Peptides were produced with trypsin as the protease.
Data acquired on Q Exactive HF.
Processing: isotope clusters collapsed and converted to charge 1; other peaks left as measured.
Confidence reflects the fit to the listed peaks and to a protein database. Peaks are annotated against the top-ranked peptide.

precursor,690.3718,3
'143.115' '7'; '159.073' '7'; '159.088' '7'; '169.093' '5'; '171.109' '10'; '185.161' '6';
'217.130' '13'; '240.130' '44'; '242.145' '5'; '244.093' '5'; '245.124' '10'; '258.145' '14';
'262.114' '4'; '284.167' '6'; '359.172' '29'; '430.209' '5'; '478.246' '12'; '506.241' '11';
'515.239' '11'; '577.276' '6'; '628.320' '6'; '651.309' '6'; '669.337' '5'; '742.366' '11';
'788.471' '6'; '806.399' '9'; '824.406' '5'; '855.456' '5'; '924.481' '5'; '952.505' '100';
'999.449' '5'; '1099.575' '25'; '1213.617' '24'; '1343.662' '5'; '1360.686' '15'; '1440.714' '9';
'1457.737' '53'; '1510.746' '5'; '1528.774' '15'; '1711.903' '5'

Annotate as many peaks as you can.
515.239 (y(4)) | 628.320 (y(5)) | 742.366 (y(6)) | 855.456 (y(7)) | 952.505 (y(8)) | 1099.575 (y(9)) | 1213.617 (y(10)) | 1360.686 (y(11)) | 1457.737 (y(12)) | 1528.774 (y(13)) | 258.145 (b(3)) | 1343.662 (y(11)-NH3) | 1440.714 (y(12)-NH3) | 359.172 (internal-PFN) | 430.209 (internal-APFN) | 506.241 (internal-PFNF) | 669.337 (internal-PLNLC[Carbamidomethyl]A)

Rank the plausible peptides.
GTVLGIAPFNFPLNLC[Carbamidomethyl]AHK (firm)

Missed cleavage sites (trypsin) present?
No missed cleavages.